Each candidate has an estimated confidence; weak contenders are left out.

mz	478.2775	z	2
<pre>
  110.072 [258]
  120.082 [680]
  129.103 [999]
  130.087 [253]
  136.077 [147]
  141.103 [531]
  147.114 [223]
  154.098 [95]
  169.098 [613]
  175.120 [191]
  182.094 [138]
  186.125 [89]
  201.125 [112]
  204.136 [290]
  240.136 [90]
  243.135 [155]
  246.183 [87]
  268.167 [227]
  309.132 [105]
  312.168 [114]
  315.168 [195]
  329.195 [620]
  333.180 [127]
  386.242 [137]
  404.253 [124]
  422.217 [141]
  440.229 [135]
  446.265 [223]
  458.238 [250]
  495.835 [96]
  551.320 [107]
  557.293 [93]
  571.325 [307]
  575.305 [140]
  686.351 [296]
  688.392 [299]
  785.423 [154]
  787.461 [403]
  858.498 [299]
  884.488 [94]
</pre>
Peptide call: PAVLELEGK (0.99)
Chemical formula: C43H74N10O14; Calculated monoisotopic mass: 954.5386 Da; Intensity explained: 54%; Protein match: Adenylyl cyclase-associated protein 1 (CAP1, Q01518); Location: 319-327; Organism: Homo sapiens; Observed mass: 954.540 Da; Order not fixed by the main ion series: none
Assigned peaks:
147.11	y1 +K
204.14	y2 +G
333.18	y3 +E
446.27	y4 +L
575.31	y5 +E
688.39	y6 +L
787.46	y7 +V
858.50	y8 +A
169.10	b2 +PA
268.17	b3 +V
129.10	y1-H2O
130.09	y1-NH3
186.13	y2-H2O
315.17	y3-H2O
557.29	y5-H2O
141.10	a2
243.14	int(LE)

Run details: Organism of origin: Homo sapiens. Fragmentation mode: HCD.